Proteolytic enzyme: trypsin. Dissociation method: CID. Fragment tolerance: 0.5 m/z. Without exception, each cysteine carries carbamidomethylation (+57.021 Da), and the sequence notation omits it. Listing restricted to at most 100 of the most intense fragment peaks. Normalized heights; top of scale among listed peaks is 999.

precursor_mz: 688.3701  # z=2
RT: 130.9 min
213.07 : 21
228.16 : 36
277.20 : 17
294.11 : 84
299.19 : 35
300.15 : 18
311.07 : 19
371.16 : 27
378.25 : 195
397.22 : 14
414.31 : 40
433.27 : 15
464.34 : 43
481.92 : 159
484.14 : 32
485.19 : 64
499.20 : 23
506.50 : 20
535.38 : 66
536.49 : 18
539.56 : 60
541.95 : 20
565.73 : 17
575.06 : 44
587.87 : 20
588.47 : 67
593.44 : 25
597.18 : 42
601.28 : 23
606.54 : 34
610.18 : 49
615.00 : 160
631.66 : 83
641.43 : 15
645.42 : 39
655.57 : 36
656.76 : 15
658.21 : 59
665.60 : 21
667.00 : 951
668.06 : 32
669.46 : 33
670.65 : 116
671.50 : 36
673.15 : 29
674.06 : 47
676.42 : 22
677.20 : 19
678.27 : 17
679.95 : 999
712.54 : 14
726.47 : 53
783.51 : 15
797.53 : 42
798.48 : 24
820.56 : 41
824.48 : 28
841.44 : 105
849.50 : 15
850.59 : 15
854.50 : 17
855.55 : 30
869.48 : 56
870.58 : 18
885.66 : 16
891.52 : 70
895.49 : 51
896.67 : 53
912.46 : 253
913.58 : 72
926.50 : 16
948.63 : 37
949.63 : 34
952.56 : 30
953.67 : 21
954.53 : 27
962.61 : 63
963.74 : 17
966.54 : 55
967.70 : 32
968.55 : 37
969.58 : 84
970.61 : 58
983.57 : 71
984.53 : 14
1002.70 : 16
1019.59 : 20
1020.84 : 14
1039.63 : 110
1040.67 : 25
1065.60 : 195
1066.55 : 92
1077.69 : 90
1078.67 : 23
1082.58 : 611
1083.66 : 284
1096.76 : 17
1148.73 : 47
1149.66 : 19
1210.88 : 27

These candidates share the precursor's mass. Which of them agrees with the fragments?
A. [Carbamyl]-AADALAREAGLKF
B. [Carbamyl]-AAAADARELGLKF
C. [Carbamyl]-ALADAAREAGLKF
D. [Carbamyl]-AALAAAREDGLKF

Result: C, [Carbamyl]-ALADAAREAGLKF. How many b and y ions match? 14 for A, 10 for B, 23 for C and 14 for D.

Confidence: fairly high, 85%
Labelled peaks:
y2: 294.11
y4: 464.34
y5: 535.38
y7: 820.56
y8: 891.52
y9: 962.61
y9(2+): 481.92
y10: 1077.69
y12(2+): 631.66
b2: 228.16
b3: 299.19
b4: 414.31
b5: 485.19
b8: 841.44
b9: 912.46
b10: 969.58
b11: 1082.58
b8-NH3: 824.48
b9-NH3: 895.49
b10-NH3: 952.56
b11-NH3: 1065.60
y5 M+1: 536.49
b9 M+1: 913.58
b10-NH3 M+1: 953.67
y9 M+1: 963.74
b10 M+1: 970.61
b11-NH3 M+1: 1066.55
y10 M+1: 1078.67
b11 M+1: 1083.66